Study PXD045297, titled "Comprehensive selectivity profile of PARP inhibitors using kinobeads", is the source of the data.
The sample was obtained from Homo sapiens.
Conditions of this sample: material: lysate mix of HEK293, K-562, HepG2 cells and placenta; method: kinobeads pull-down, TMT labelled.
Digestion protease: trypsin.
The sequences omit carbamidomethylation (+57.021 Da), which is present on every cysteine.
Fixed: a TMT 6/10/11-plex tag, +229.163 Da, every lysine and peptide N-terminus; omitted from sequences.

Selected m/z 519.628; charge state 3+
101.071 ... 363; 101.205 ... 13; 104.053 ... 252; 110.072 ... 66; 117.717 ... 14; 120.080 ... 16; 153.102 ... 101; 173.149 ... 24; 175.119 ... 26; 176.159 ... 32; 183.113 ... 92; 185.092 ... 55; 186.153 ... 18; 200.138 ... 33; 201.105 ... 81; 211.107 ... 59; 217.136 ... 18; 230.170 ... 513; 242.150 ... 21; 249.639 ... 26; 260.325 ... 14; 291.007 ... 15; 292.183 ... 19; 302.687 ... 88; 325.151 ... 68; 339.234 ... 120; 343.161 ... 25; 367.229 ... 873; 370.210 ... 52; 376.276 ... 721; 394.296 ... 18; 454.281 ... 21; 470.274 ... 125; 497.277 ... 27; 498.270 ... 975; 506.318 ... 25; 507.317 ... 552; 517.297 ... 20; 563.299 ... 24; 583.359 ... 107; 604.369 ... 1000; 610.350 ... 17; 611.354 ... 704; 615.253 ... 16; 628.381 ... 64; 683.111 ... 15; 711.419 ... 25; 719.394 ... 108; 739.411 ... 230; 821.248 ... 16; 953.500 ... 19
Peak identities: 376.276: y1 +K; 507.317: y2 +M; 604.369: y3 +P; 302.687: y3^2+; 719.394: y4 +D; 367.229: b1 +H; 498.270: b2 +M; 249.639: b2^2+; 611.354: b3 +L; 739.411: b4 +Q; 370.210: b4^2+; 953.500: b6 +VD; 339.234: a1; 470.274: a2; 583.359: a3; 711.419: a4; 242.150: internal-LQ; 343.161: internal-QVD; 101.071: immonium Q; 104.053: immonium M; 110.072: immonium H; 230.170: tag ion
Suggested sequence: HMLQVDPMK
Probability: 0.99
Modifications: only the fixed ones; Chemical formula: C63[13C]8H119N15[15N]2O17S2; Calculated mass: 1555.8620 Da; Bonds covered: 8 of 8; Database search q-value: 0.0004; Source protein: 5'-AMP-activated protein kinase catalytic subunit alpha-1 (PRKAA1, Q13131); Location: 258-266